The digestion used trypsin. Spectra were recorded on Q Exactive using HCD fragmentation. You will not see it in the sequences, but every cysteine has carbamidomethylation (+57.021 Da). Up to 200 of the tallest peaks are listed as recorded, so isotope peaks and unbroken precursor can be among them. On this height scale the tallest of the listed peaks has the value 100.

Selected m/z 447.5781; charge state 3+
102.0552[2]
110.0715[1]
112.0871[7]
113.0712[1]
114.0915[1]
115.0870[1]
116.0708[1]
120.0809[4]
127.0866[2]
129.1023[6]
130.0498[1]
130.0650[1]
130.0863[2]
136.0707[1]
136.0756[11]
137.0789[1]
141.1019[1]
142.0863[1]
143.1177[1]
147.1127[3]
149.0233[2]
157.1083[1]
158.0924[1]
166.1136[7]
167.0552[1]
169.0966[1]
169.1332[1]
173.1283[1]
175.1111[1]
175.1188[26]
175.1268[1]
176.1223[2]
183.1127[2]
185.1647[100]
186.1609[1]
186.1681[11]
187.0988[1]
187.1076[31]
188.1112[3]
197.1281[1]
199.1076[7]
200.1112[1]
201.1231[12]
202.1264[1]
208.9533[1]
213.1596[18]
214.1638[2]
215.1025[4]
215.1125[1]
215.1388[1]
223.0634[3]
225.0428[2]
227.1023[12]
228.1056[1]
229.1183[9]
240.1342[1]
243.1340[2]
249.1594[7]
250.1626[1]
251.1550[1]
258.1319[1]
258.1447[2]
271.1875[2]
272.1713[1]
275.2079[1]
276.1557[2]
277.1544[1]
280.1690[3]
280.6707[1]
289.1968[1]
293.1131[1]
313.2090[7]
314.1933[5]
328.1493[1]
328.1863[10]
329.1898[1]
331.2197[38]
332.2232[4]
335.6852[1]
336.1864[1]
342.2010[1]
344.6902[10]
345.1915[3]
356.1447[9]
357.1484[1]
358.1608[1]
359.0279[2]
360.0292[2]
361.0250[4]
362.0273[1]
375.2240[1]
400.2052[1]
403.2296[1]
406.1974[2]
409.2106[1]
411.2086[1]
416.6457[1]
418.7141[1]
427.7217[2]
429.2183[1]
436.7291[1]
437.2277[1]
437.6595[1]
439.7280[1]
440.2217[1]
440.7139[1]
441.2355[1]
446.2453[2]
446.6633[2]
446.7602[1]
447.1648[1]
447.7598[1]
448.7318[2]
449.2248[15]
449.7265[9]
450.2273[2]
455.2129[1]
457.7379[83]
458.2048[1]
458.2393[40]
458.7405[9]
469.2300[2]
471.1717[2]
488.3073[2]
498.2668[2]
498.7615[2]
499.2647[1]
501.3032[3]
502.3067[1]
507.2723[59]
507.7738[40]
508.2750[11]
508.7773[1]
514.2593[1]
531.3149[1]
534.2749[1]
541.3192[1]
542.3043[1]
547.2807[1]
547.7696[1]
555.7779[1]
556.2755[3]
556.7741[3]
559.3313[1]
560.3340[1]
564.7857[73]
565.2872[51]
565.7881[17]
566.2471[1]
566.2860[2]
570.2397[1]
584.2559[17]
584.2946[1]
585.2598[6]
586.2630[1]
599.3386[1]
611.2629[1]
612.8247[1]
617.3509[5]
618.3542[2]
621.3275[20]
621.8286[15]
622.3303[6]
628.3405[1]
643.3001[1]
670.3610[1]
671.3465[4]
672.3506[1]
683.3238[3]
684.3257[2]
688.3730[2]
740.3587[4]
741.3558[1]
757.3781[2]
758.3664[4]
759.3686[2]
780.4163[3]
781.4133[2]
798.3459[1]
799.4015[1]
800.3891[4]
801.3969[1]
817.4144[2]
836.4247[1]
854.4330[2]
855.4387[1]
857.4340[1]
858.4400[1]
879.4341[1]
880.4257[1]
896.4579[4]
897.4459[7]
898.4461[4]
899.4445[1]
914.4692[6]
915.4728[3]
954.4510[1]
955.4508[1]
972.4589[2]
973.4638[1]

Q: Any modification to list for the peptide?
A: None.

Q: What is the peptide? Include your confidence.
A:
#1 VIDVPEEIDRR, confident, 99%

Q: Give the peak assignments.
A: 102.0552 -> imm(E), 112.0871 -> imm(R-NH3), 157.1083 -> y1-H2O, 158.0924 -> y1-NH3, 166.1136 -> y2++, 169.1332 -> int. VP-CO, 175.1188 -> y1, 176.1223 -> y1 M+1, 185.1647 -> a2, 186.1681 -> a2 M+1, 187.1076 -> int. DV-CO, 188.1112 -> int. DV-CO M+1, 197.1281 -> int. VP, 199.1076 -> int. PE-CO, 200.1112 -> int. PE-CO M+1, 201.1231 -> int. ID-CO, 202.1264 -> int. ID-CO M+1, 213.1596 -> b2, 214.1638 -> b2 M+1, 215.1025 -> int. DV, 215.1125 -> y3-NH3++, 215.1388 -> int. EI-CO, 227.1023 -> int. PE, 228.1056 -> int. PE M+1, 229.1183 -> int. ID, 243.1340 -> int. EI, 280.1690 -> y4++, 280.6707 -> y4++ M+1, 313.2090 -> y2-H2O, 314.1933 -> y2-NH3, 328.1863 -> b3, 329.1898 -> b3 M+1, 331.2197 -> y2, 332.2232 -> y2 M+1, 335.6852 -> y5-H2O++, 344.6902 -> y5++, 345.1915 -> y5++ M+1, 356.1447 -> int. PEE, 357.1484 -> int. PEE M+1, 358.1608 -> int. EID, 400.2052 -> y6-H2O++, 409.2106 -> y6++, 429.2183 -> y3-NH3, 449.2248 -> y7-NH3++, 449.7265 -> y7-NH3++ M+1, 450.2273 -> y7-NH3++ M+2, 455.2129 -> int. VPEE, 457.7379 -> y7++, 458.2393 -> y7++ M+1, 458.7405 -> y7++ M+2, 469.2300 -> int. PEEI, 498.2668 -> y8-H2O++, 498.7615 -> y8-NH3++, 499.2647 -> y8-NH3++ M+1, 507.2723 -> y8++, 507.7738 -> y8++ M+1, 508.2750 -> y8++ M+2, 508.7773 -> y8++ M+3, 514.2593 -> int. EIDR, 541.3192 -> y4-H2O, 542.3043 -> y4-NH3, 555.7779 -> y9-H2O++, 556.2755 -> y9-NH3++, 556.7741 -> y9-NH3++ M+1, 559.3313 -> y4, 560.3340 -> y4 M+1, 564.7857 -> y9++, 565.2872 -> y9++ M+1, 565.7881 -> y9++ M+2, 566.2860 -> y9++ M+3, 584.2559 -> int. PEEID, 585.2598 -> int. PEEID M+1, 586.2630 -> int. PEEID M+2, 621.3275 -> y10++, 621.8286 -> y10++ M+1, 622.3303 -> y10++ M+2, 670.3610 -> y5-H2O, 671.3465 -> y5-NH3, 672.3506 -> y5-NH3 M+1, 688.3730 -> y5, 740.3587 -> int. PEEIDR, 741.3558 -> int. PEEIDR M+1, 799.4015 -> y6-H2O, 800.3891 -> y6-NH3, 801.3969 -> y6-NH3 M+1, 817.4144 -> y6, 896.4579 -> y7-H2O, 897.4459 -> y7-NH3, 898.4461 -> y7-NH3 M+1, 899.4445 -> y7-NH3 M+2, 914.4692 -> y7, 915.4728 -> y7 M+1

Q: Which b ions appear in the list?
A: b2 and b3.

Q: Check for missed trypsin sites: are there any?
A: Missed sites: 1, after R10.

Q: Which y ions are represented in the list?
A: y1, y2, y4, y5, y6, y7, y8, y9 and y10.

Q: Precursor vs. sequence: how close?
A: +2.2 ppm, based on a calculated m/z of 447.5771.